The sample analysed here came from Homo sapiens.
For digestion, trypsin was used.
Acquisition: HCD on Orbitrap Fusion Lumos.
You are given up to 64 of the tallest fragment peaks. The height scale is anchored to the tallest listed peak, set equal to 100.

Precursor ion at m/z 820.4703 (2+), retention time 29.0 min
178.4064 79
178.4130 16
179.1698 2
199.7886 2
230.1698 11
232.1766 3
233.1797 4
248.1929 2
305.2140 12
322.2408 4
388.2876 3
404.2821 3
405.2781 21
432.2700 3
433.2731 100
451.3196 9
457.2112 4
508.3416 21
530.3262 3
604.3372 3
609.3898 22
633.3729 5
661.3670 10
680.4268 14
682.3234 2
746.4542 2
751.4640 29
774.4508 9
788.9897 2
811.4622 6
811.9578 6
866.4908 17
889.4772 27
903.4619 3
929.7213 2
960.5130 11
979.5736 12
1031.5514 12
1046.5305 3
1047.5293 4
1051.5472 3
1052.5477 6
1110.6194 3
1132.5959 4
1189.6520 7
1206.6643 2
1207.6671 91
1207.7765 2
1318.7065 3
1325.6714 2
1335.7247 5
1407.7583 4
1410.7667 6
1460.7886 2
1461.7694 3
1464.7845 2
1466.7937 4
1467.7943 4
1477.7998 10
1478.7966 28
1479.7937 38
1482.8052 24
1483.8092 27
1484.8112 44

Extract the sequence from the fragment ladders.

At charge 2+, a precursor m/z of 820.4703 gives a neutral mass of 1638.926 Da.

In the y series, reading runs from the C-terminus and begins at water plus a proton (19.018):
y1 451.3196: +432.3018 = K(+304.21)
y2 508.3416: +57.0220 = G
y3 609.3898: +101.0482 = T
y4 680.4268: +71.0370 = A
y5 751.4640: +71.0372 = A
y6 866.4908: +115.0268 = D
y7 979.5736: +113.0828 = L/I
y8 1110.6194: +131.0458 = M
y9 1207.6671: +97.0477 = P
From the final y ion to the whole peptide (MH+): 432.27 = Q with the terminal +304.21

Here is the b series, read from the N-terminus and starting from a proton (1.007):
b1 433.2731: +432.2658 = Q with the terminal +304.21
b2 530.3262: +97.0531 = P
b3 661.3670: +131.0408 = M
b4 774.4508: +113.0838 = L/I
b5 889.4772: +115.0264 = D
b6 960.5130: +71.0358 = A
b7 1031.5514: +71.0384 = A
b8 1132.5959: +101.0445 = T
Final b -> MH+ less water: 489.33 = tentatively G + K(+304.21), order unknown

Answer: the peptide is [+304.2071]-QPMLDAATGK[+304.2071], with calculated mass 1638.926 Da. These steps cannot tell L from I.

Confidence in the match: 0.99
Peak labels: 433.2731 (b1); 1207.6671 (y9); 751.4640 (y5); 889.4772 (b5); 609.3898 (y3); 508.3416 (y2); 405.2781 (a1); 866.4908 (y6); 680.4268 (y4); 305.2140 (cleaved tag); 979.5736 (y7); 1031.5514 (b7); 960.5130 (b6); 661.3670 (b3); 451.3196 (y1); 774.4508 (b4); 1189.6520 (y9-H2O); 811.9578 (prec-NH3^2+); 811.4622 (prec-H2O^2+); 633.3729 (a3); 1132.5959 (b8); 457.2112 (int PMLD); 604.3372 (y9^2+); 1110.6194 (y8); 530.3262 (b2); 746.4542 (a4)